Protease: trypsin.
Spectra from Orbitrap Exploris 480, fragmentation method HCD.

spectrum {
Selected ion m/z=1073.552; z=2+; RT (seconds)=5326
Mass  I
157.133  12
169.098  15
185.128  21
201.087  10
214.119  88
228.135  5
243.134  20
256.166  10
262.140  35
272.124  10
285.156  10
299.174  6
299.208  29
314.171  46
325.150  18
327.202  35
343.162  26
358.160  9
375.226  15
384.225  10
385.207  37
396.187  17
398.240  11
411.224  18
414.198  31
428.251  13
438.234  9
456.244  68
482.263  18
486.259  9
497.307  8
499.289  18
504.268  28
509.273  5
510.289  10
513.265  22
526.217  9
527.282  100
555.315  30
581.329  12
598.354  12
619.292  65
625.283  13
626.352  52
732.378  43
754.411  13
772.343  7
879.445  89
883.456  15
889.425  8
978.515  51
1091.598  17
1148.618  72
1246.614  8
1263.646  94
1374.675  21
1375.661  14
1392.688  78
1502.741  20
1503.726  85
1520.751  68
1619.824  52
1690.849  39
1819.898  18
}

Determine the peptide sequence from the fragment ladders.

In neutral form, the 2+ precursor at m/z 1073.552 has a mass of 2145.089 Da.

For the y series, read from the C-terminus and start from water plus a proton (19.018):
y2 262.140: +243.122 = a gap (could be D + K, or R + S, in either order)
y3 375.226: +113.086 = L/I
y4 504.268: +129.042 = E
y5 619.292: +115.024 = D
y6 732.378: +113.086 = L/I
y7 879.445: +147.067 = F
y8 978.515: +99.070 = V
y9 1091.598: +113.083 = L/I
y10 1148.618: +57.020 = G
y11 1263.646: +115.028 = tentatively D
y12 1392.688: +129.042 = E
y13 1520.751: +128.063 = Q
y14 1619.824: +99.073 = V
y15 1690.849: +71.025 = A
y16 1819.898: +129.049 = E
Beyond the last y ion, up to the whole peptide (MH+): 326.20 = a gap that this step does not resolve

b ladder, read from the N-terminal end, beginning with a proton (1.007):
b(n) 214.119: +213.112 = a gap (could be G + R, or N + V, in either order)
b(n) 327.202: +113.083 = L/I
b(n) 456.244: +129.042 = E
b(n) 527.282: +71.038 = A
b(n) 626.352: +99.070 = V
b(n) 754.411: +128.059 = Q
b(n) 883.456: +129.045 = E

What the steps support is [213.112]LEAVQE[115.028]GLVFLDEL[243.122]; they leave the rest open. L stands for leucine or isoleucine, which have the same mass.

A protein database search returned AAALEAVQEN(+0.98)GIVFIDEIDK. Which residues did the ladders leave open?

213.112: AAA, 213.111 by calculation
115.028: N(+0.98), 115.027 by calculation
243.122: DK, 243.122 by calculation
The whole peptide comes to 2145.084 Da, against 2145.089 measured.

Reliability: 99%
Peak annotations: 262.14 -> y2, 375.23 -> y3, 504.27 -> y4, 619.29 -> y5, 732.38 -> y6, 879.45 -> y7, 978.52 -> y8, 1091.60 -> y9, 1148.62 -> y10, 1263.65 -> y11, 1392.69 -> y12, 1520.75 -> y13, 1619.82 -> y14, 1690.85 -> y15, 1819.90 -> y16, 214.12 -> b3, 327.20 -> b4, 456.24 -> b5, 527.28 -> b6, 626.35 -> b7, 754.41 -> b8, 883.46 -> b9, 486.26 -> y4-H2O, 1246.61 -> y11-NH3, 1374.68 -> y12-H2O, 1375.66 -> y12-NH3, 1502.74 -> y13-H2O, 1503.73 -> y13-NH3, 438.23 -> b5-H2O, 509.27 -> b6-H2O, 299.21 -> a4, 428.25 -> a5, 499.29 -> a6, 598.35 -> a7, 157.13 -> int. AL-CO, 185.13 -> int. AL, 201.09 -> int. EA, 228.14 -> int. VQ, 243.13 -> int. LE, 256.17 -> int. AAL, 314.17 -> int. ALE, 358.16 -> int. IDE, 385.21 -> int. AALE